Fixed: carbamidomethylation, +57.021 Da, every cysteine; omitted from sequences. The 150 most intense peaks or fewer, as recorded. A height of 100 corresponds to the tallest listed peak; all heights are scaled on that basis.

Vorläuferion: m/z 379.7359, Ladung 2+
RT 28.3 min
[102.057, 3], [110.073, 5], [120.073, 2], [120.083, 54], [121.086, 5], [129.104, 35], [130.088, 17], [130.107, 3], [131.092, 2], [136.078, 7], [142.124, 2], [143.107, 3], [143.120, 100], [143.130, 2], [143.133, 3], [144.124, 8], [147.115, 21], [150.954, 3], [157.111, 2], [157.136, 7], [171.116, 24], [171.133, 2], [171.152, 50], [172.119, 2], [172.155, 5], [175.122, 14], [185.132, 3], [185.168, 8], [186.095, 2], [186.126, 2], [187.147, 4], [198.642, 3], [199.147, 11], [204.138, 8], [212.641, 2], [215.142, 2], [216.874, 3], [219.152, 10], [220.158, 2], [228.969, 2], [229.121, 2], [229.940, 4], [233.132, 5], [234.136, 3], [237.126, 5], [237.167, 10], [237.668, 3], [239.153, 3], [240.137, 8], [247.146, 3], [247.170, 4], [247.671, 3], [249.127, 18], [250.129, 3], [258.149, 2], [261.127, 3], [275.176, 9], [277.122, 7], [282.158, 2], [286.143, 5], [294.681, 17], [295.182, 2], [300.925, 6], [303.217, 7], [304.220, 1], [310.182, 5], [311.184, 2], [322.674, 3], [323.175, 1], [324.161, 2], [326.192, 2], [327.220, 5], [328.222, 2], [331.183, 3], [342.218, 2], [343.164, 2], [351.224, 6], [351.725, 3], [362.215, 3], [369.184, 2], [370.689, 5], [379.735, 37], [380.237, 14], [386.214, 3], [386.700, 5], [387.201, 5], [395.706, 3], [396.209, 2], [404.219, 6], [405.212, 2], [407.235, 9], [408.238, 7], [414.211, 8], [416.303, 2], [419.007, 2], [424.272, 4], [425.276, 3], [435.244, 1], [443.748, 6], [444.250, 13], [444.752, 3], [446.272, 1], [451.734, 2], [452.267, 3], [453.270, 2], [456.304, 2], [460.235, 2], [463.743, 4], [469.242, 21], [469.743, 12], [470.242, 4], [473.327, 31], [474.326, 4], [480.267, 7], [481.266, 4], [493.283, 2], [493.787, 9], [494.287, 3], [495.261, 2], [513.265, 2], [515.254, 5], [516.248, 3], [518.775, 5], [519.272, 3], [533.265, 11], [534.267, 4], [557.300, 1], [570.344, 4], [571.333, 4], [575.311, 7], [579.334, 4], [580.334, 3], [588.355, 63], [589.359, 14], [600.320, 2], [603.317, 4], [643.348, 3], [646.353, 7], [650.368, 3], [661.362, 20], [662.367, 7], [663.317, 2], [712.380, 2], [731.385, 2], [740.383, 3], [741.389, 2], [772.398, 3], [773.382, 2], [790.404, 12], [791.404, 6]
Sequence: GLDGIKR (99%)
Mods: none
Mass error: +16.6 ppm
Matched intensity: 35%
Bond coverage: 6 of 6
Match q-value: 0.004
From protein: Glutamine synthetase (glnA, A0A1D2LWE1)
Organism: Brochothrix thermosphacta
Order not fixed by the main ion series: none
Ions assigned: 143.120: a(2) | 144.124: a(2) isotope | 157.111: y(1)-H2O | 171.116: b(2) | 172.119: b(2) isotope | 175.122: y(1) | 237.167: y(4)++ | 237.668: y(4)++ isotope | 258.149: a(3) | 286.143: b(3) | 294.681: y(5)++ | 295.182: y(5)++ isotope | 303.217: y(2) | 304.220: y(2) isotope | 342.218: y(6)-H2O++ | 343.164: b(4) | 351.224: y(6)++ | 351.725: y(6)++ isotope | 379.735: parent++ | 380.237: parent++ isotope | 416.303: y(3) | 456.304: y(4)-NH3 | 473.327: y(4) | 474.326: y(4) isotope | 570.344: y(5)-H2O | 571.333: y(5)-NH3 | 588.355: y(5) | 589.359: y(5) isotope

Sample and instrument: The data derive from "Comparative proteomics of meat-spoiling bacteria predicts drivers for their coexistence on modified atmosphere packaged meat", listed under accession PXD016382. Recorded for this sample: material: bacterial cells; medium: meat simulation medium; time: exponential growth phase. The peptides result from digestion with trypsin. Mass spectrometer Q Exactive HF-X, fragmentation HCD.